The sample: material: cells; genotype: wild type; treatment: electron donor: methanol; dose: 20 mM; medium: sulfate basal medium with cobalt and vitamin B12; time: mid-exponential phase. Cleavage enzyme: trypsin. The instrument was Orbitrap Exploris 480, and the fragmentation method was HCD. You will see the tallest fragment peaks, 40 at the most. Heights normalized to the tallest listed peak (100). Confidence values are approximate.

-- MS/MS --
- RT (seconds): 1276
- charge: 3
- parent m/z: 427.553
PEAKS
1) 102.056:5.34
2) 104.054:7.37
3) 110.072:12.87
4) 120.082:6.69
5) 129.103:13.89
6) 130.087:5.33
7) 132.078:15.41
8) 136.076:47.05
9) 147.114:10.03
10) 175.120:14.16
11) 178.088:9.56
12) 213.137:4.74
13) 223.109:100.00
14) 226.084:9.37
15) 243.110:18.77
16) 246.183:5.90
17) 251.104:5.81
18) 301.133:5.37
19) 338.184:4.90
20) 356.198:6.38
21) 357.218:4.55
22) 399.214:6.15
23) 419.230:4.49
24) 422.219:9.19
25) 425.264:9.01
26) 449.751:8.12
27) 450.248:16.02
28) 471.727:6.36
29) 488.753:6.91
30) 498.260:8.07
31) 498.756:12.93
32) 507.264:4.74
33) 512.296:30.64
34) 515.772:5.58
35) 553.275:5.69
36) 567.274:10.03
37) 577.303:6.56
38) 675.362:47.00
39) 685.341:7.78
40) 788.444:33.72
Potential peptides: {"SYNQLYSHLR": "99%"}
PTMs: none
Molecular formula: C57H85N17O17
Calculated monoisotopic mass: 1279.6309 Da
Backbone bonds with an ion: 6 of 9
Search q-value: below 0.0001
Protein: GNAT family N-acetyltransferase (C3Y92_10130, A0A4P6HLT7)
Protein positions: 34-43
Neutral mass: 1279.637 Da
Labelled peaks: 110.072: immonium H | 136.076: immonium Y | 175.120: y1 | 213.137: y3++ | 223.109: a2 | 243.110: internal NQ | 251.104: b2 | 338.184: y5++ | 356.198: internal NQL | 425.264: y3 | 449.751: y7-H2O++ | 507.264: y8-NH3++ | 512.296: y4 | 675.362: y5 | 788.444: y6